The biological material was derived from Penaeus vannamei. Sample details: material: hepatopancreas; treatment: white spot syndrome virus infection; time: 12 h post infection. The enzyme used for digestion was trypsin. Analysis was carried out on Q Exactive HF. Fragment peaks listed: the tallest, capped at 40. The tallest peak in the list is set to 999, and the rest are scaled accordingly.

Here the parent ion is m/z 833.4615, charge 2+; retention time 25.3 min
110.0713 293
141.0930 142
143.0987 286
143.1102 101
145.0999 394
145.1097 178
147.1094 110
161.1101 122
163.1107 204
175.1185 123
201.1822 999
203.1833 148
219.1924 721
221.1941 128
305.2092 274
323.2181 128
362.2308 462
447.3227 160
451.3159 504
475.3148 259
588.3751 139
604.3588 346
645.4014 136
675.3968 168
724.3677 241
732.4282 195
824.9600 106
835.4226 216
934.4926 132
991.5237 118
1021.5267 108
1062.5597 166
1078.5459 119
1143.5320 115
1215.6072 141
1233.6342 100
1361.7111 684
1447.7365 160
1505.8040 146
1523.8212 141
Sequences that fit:
1. (itraq8)-GLEAC(cam)VSGHK(itraq8) (prob. 99%)
Formula: C57[13C]14H120N20[15N]2O21S; Calculated mass: 1664.9129 Da; Intensity explained: 42%; Bond coverage: 9 of 9; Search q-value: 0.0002; Species: Penaeus vannamei
Annotated peaks:
- 110.0713: H immonium
- 305.2092: cleaved tag
- 362.2308: b1
- 447.3227: a2
- 451.3159: y1
- 475.3148: b2
- 588.3751: y2
- 604.3588: b3
- 645.4014: y3
- 675.3968: b4
- 732.4282: y4
- 835.4226: b5
- 934.4926: b6
- 991.5237: y6
- 1021.5267: b7
- 1062.5597: y7
- 1078.5459: b8
- 1215.6072: b9